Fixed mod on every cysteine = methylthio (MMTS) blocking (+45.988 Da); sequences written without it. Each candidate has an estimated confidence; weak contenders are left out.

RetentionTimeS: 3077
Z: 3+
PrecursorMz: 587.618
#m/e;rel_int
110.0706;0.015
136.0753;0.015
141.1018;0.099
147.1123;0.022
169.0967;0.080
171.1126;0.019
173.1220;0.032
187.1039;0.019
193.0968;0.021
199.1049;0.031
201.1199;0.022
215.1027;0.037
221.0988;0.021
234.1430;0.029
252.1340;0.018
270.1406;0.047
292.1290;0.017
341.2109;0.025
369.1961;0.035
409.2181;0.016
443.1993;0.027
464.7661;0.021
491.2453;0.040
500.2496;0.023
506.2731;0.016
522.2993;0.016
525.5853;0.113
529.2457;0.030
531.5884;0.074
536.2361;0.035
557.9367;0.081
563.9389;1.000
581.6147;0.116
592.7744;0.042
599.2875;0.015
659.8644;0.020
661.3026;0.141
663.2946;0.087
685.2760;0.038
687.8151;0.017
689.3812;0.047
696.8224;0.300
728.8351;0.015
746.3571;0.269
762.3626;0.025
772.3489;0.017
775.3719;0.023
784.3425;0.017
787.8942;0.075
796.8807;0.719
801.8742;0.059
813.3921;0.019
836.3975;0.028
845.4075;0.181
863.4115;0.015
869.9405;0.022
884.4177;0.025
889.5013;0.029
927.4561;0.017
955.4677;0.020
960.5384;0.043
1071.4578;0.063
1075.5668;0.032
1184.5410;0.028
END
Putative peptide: APTVAHIGETVGDEQSK plus a sodium ion in place of a proton (+21.982 Da), site not determined
ID confidence: fairly high, 90%
From protein: Uncharacterized protein (POCTA_138.1.T0090058, A0A8S1SCR8) | Location: 1791-1807 | Neutral mass: 1759.832 Da
Fragment matches: y1 at 147.1123 | y2 at 234.1430 | y4 at 491.2453 | y6 at 663.2946 | y7 at 762.3626 | y8 at 863.4115 | y10 at 1071.4578 | y10^2 at 536.2361 | y11 at 1184.5410 | y11^2 at 592.7744 | y12^2 at 661.3026 | y13^2 at 696.8224 | y14^2 at 746.3571 | y15^2 at 796.8807 | y15^3 at 531.5884 | y16^2 at 845.4075 | y16^3 at 563.9389 | b2 at 169.0967 | b10^2 at 500.2496 | y13-18^2 at 687.8151 | y16-18^2 at 836.3975 | b3-18 at 252.1340 | a2 at 141.1018 | precursor-18^3 at 581.6147 | internal-VA at 171.1126 | internal-TVAH at 409.2181 | internal-PTVAH at 506.2731 | immonium H at 110.0706

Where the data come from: The peptides result from digestion with trypsin. The mass spectrometer was LTQ Orbitrap Elite.